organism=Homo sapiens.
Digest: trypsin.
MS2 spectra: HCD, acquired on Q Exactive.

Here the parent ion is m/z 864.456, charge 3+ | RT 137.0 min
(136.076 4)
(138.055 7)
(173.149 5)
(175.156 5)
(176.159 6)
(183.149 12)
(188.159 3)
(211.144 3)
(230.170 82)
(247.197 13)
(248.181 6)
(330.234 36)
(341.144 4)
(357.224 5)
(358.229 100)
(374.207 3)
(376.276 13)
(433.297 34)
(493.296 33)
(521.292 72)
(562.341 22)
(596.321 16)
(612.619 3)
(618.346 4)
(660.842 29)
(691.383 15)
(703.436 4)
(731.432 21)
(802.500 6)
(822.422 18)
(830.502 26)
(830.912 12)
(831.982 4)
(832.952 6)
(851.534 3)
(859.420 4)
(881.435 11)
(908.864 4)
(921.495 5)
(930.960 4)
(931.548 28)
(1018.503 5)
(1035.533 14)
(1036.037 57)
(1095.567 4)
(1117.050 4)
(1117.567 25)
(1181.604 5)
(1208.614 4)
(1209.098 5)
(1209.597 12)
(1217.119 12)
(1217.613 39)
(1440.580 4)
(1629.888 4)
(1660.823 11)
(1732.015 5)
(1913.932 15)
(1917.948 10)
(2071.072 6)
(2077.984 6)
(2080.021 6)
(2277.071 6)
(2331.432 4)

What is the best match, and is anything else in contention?
[+229.1629]-QYPLVTPNEERNVMEEGK[+229.1629]
Assignment confidence: firm, 99%

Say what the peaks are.
y1 376.28, y2 433.30, y3 562.34, y4 691.38, y5 822.42, y6 921.50, y7 1035.53, y8^2 596.32, y9^2 660.84, y12 1660.82, y12^2 830.91, y13^2 881.44, y16 2071.07, y16^2 1036.04, y17^2 1117.57, b1 358.23, b2 521.29, b3 618.35, b4 731.43, b5 830.50, b6 931.55, y7-NH3 1018.50, a1 330.23, a2 493.30, a4 703.44, a5 802.50, int(PL-CO) 183.15, int(PL) 211.14, int(PNE) 341.14, int(YPL) 374.21, imm(Y) 136.08, whole tag 230.17

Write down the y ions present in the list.
y1, y2, y3, y4, y5, y6, y7, y8, y9, y12, y13, y16 and y17.

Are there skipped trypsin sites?
It contains 1, located after R11.

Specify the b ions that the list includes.
b1, b2, b3, b4, b5 and b6.